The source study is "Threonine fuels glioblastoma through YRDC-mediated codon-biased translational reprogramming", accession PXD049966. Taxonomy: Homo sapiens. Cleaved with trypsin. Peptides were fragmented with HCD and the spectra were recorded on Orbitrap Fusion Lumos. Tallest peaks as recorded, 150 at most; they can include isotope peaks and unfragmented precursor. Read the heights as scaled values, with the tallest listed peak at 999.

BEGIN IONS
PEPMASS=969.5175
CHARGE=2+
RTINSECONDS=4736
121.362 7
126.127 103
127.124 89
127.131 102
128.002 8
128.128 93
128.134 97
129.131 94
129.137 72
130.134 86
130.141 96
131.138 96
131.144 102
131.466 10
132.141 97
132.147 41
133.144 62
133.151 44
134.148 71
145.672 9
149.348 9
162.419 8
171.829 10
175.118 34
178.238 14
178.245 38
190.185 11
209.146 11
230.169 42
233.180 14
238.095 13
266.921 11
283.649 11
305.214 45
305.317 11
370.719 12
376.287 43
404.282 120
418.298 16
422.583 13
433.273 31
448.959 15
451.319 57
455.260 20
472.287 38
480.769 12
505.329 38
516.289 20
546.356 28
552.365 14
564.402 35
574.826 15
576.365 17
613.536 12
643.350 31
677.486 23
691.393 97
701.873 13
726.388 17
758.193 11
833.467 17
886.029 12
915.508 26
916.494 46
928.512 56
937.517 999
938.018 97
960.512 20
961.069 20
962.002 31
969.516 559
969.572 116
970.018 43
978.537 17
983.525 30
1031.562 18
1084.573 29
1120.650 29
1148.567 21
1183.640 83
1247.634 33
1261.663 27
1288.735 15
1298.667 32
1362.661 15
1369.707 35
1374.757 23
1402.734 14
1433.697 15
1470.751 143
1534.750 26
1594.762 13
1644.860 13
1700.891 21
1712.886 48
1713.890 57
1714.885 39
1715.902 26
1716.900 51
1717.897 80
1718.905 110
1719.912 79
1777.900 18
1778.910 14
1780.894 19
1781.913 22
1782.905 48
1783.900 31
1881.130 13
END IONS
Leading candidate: (tmtpro)-VTADVTSAVM(ox)GNPVTR, 99%
Elemental formula: C75[13C]7H141N21[15N]2O28S
Theoretical neutral mass: 1937.0213 Da
Share of listed intensity explained: 71%
Bond coverage: 9 of 15
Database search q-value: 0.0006
Protein match: SCY1-like protein 2 (SCYL2, Q6P3W7)
Protein's organism: Homo sapiens
Residues whose order the peaks leave open: T6-S7, A8-M10, G11-N12, P13-T15
Fragment assignments: p-CH4SO++ at 937.517, p++ at 969.516, y_15-CH4SO at 1470.751, b_1 at 404.282, reporter at 126.127, reporter at 131.144, reporter at 127.131, reporter at 132.141, p-CH4SO++ isotope at 938.018, reporter at 128.134, b_4 at 691.393, reporter at 130.141, reporter at 131.138, reporter at 129.131, reporter at 128.128, reporter at 127.124, reporter at 130.134, y_12-CH4SO at 1183.640, reporter at 129.137, reporter at 134.148, reporter at 133.144, whole tag at 305.214, reporter at 133.151, a_1 at 376.287, p++ isotope at 970.018, reporter at 132.147, b_2 at 505.329, y_4 at 472.287, y_14-CH4SO at 1369.707, y_1 at 175.118, y_12 at 1247.634, y_13-CH4SO at 1298.667, y_6 at 643.350, y_10-CH4SO at 983.525, y_11-CH4SO at 1084.573, y_15 at 1534.750, y_11 at 1148.567, p-H2O++ at 960.512, y_4-NH3 at 455.260, b_8-H2O at 1031.562, b_3 at 576.365, y_7-CH4SO at 726.388, b_7 at 978.537, y_13 at 1362.661, y_14 at 1433.697, b_14-H2O at 1644.860